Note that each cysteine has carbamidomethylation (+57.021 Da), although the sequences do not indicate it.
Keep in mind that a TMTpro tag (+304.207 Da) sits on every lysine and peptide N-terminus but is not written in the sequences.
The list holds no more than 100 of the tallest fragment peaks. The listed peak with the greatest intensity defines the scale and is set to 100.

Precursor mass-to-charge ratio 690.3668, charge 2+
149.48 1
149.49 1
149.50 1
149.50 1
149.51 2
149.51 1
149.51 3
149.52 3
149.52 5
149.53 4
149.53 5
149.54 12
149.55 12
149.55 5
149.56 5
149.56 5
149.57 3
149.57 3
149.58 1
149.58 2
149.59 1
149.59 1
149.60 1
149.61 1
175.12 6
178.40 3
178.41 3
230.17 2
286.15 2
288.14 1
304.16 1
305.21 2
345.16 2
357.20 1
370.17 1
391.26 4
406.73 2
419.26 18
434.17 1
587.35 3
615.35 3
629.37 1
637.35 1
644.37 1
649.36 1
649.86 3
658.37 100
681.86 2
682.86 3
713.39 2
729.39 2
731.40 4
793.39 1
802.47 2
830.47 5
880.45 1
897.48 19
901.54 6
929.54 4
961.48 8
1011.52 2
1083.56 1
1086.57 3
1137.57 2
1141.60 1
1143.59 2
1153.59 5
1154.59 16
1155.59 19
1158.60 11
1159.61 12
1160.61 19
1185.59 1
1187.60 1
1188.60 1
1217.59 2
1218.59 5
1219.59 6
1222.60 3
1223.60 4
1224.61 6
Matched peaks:
ion	m/z
y1	175.12
y2-H2O	286.15
y2	304.16
tag ion	305.21
a1	391.26
b1	419.26
y3-NH3	434.17
b3	587.35
b4	644.37
p-CH4SO^2	658.37
p-NH3^2	681.86
b5-H2O	713.39
y7-CH4SO	729.39
b5	731.40
y7	793.39
a6	802.47
b6	830.47
y9-CH4SO	897.48
a7	901.54
b7	929.54
y9	961.48
b9-H2O	1187.60
b9-H2O 13C	1188.60
Sequence: NPAGSVVM(ox)ER
Match probability: 0.90
Monoisotopic mass: 1378.7199 Da
Precursor mass error: -0.6 ppm
Backbone bonds with an ion: 8 of 9
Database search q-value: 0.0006
Organism: Homo sapiens
Neutral mass: 1378.719 Da
Stretches of unproven order: P2-A3

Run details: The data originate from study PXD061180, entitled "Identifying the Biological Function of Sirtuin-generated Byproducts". Material from Homo sapiens was analysed. Conditions of this sample: strain: HCT116; material: cell lysate; extract: soluble fraction after 48-58 °C heat gradient; multiplexed treatments: water control, O-acetyl-ADP-ribose, ADP-ribose, nicotinamide, NAD, AMP (1 mM each). Proteins were cut into peptides with trypsin. MS2 spectra: HCD, acquired on Orbitrap Fusion Lumos.